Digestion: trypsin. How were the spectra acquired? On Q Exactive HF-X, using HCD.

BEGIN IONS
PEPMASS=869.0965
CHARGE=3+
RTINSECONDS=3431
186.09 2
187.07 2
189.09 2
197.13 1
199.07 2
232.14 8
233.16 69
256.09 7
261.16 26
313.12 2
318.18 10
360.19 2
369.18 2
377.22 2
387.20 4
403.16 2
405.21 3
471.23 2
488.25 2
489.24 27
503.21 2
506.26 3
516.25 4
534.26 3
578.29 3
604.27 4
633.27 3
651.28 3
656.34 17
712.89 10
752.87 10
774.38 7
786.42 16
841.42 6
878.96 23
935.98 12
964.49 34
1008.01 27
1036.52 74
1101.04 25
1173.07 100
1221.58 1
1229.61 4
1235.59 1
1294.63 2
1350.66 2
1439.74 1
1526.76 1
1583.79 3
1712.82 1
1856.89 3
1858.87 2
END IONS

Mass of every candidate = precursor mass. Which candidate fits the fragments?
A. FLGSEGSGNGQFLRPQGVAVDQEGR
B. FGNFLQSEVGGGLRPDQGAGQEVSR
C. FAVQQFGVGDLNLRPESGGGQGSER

Option: A; peptide: FLGSEGSGNGQFLRPQGVAVDQEGR.

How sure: 99%
Peak annotations: 232.14: y2, 489.24: y4, 604.27: y5, 774.38: y7, 578.29: y11^2, 656.34: y12^2, 712.89: y13^2, 786.42: y14^2, 878.96: y16^2, 935.98: y17^2, 964.49: y18^2, 1008.01: y19^2, 1036.52: y20^2, 1101.04: y21^2, 1173.07: y23^2, 1229.61: y24^2, 261.16: b2, 318.18: b3, 405.21: b4, 534.26: b5, 471.23: y4-H2O, 387.20: b4-H2O, 516.25: b5-H2O, 233.16: a2, 377.22: a4, 506.26: a5, 186.09: GQ internal, 187.07: EG internal